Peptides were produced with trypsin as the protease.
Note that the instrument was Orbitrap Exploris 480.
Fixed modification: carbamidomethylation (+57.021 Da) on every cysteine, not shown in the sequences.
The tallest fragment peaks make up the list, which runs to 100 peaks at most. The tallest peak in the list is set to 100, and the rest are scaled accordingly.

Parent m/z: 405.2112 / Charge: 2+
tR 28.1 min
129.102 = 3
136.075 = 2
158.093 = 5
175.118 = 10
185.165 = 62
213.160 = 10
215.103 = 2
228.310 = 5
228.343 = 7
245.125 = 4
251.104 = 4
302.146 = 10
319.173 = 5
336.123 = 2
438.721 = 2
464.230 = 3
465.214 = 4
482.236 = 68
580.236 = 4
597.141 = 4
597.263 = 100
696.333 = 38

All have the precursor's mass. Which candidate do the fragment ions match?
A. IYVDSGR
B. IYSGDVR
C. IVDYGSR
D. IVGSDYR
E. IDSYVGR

The answer is IVDYGSR, option C. b and y ion matches: 3 for A, 2 for B, 6 for C, 4 for D and 2 for E.

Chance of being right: 99%
Ions assigned: immonium Y 136.075, y1-NH3 158.093, y1 175.118, a2 185.165, b2 213.160, int. VD 215.103, y2-NH3 245.125, y3-NH3 302.146, y3 319.173, y4-H2O 464.230, y4-NH3 465.214, y4 482.236, y5-NH3 580.236, y5 597.263, y6 696.333